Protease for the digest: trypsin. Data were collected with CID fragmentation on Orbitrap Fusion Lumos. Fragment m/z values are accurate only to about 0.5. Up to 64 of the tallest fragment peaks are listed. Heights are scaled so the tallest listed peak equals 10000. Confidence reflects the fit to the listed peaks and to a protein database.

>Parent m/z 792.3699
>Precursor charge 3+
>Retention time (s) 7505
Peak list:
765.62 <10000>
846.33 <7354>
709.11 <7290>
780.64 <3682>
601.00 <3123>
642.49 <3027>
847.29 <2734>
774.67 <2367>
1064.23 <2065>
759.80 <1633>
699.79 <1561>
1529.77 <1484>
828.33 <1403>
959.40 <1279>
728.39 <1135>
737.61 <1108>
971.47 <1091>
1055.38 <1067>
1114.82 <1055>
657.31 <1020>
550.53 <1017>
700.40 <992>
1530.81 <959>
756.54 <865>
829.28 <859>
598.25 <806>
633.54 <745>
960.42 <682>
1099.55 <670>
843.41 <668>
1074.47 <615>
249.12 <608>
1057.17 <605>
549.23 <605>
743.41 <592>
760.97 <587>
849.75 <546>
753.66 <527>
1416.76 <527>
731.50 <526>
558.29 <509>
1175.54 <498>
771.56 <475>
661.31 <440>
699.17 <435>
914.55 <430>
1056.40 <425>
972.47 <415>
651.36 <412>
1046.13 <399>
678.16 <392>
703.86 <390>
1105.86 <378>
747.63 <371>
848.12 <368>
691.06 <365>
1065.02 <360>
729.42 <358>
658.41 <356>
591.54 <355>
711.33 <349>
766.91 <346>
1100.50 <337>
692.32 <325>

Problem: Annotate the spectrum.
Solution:
y2+: 249.12
y5+: 549.23
y6+: 678.16
y8+: 846.33
y9+: 959.40
y10+: 1074.47
y11+: 1175.54
b3+: 558.29
b4+: 657.31
b5+: 728.39
b6+: 843.41
b7+: 971.47
b8+: 1099.55
b8++: 550.53
b9++: 601.00
b10++: 651.36
b11+: 1416.76
b11++: 709.11
b12+: 1529.77
b12++: 765.62
b18++: 1064.23
b19++: 1114.82
y6-NH3+: 661.31
y8-H2O+: 828.33
b5-NH3+: 711.33
b10-H2O++: 642.49
b11-H2O++: 699.79
b12-H2O++: 756.54
b4+ 13C: 658.41
b5+ 13C: 729.42
y8+ 13C: 847.29
y9+ 13C: 960.42
b7+ 13C: 972.47
b8+ 13C: 1100.50
b12+ 13C: 1530.81

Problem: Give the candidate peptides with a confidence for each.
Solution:
#1 [TMT6plex]-QAEVADQQTTDLPAENGETE (99%)

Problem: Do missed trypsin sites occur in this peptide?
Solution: None were missed.

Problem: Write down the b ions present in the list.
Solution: b3, b4, b5, b6, b7, b8, b9, b10, b11, b12, b18 and b19.

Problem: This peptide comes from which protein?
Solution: High mobility group nucleosomal binding domain 1 like 1 (Hmgn1l1, A0A8I6APM2), residues 62 to 81 (shared; other genes: 1).